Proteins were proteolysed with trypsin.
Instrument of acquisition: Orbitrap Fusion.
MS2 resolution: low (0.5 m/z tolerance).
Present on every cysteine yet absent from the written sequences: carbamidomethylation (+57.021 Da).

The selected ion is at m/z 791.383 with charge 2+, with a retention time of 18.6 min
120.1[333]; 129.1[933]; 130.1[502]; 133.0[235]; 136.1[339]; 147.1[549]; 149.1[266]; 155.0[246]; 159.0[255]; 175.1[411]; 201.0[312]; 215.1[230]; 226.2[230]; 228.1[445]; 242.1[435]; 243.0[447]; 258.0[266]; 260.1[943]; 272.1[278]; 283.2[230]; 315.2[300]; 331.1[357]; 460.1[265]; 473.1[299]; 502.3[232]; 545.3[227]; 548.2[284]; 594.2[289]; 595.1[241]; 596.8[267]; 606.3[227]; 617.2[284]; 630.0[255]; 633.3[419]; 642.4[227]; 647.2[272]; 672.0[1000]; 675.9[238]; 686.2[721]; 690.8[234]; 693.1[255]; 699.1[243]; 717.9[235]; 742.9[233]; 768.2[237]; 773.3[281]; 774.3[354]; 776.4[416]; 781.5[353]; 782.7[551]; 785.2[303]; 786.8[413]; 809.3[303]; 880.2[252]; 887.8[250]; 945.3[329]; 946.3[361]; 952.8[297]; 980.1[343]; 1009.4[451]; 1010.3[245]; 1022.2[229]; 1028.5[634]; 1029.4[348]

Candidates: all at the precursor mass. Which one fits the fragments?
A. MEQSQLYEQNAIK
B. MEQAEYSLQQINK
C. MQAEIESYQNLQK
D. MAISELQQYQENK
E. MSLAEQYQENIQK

Result: C, MQAEIESYQNLQK.

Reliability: 0.99
Assigned peaks:
* 129.1 = y1-H2O
* 136.1 = imm. Y
* 147.1 = y1
* 242.1 = b2-H2O
* 243.0 = b2-NH3
* 260.1 = b2
* 331.1 = b3
* 460.1 = b4
* 502.3 = y4
* 545.3 = a5
* 782.7 = prec-H2O^2
* 880.2 = y7
* 1009.4 = y8
* 1010.3 = y8+i